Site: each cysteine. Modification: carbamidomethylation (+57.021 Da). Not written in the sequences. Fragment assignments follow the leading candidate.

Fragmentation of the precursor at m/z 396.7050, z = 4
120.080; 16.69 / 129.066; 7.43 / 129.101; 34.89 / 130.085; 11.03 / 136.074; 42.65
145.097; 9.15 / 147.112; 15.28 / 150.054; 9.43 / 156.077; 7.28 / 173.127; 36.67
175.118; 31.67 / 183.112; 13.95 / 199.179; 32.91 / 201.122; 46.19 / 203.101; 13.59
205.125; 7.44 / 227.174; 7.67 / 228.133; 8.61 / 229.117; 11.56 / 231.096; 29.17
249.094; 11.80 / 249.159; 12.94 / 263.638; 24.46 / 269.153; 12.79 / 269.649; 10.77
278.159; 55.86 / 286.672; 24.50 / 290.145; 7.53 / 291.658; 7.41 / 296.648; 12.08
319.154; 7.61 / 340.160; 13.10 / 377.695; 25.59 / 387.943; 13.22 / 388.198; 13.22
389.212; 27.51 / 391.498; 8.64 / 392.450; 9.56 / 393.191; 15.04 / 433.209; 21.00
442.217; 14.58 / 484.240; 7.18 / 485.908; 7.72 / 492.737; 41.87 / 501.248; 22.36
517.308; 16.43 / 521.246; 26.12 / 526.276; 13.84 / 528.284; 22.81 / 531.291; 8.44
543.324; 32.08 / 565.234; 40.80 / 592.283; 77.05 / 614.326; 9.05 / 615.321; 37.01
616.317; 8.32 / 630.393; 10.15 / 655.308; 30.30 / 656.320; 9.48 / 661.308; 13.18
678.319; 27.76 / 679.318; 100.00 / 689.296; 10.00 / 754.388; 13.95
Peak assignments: 175.12 y1 +R, 290.15 y2 +D, 389.21 y3 +V, 526.28 y4 +H, 263.64 y4++, 655.31 y5 +E, 754.39 y6 +V, 377.70 y6++, 442.22 y7++ +E, 492.74 y8++ +T, 485.91 y12+++, 129.10 b2++ +KK, 319.15 y5-H2O++, 433.21 y7-H2O++, 484.24 b4-NH3, 392.45 p-NH3++++
ID: KKDEVTEVEHVDR
Match probability: 99%
Modified residues: none
Elemental formula: C66H110N20O25
Matched intensity: 24%
Cleavages seen: 10 of 12
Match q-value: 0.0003
Protein's organism: Caenorhabditis elegans

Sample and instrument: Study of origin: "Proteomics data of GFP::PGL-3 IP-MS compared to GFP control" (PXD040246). Organism(s): Caenorhabditis elegans. The sample: material: embryos; treatment: heat stress (26 °C); extract: GFP-Trap immunoprecipitation. Cleavage enzyme: trypsin. The peptide ions were fragmented by HCD; the mass spectrometer was Orbitrap Exploris 480.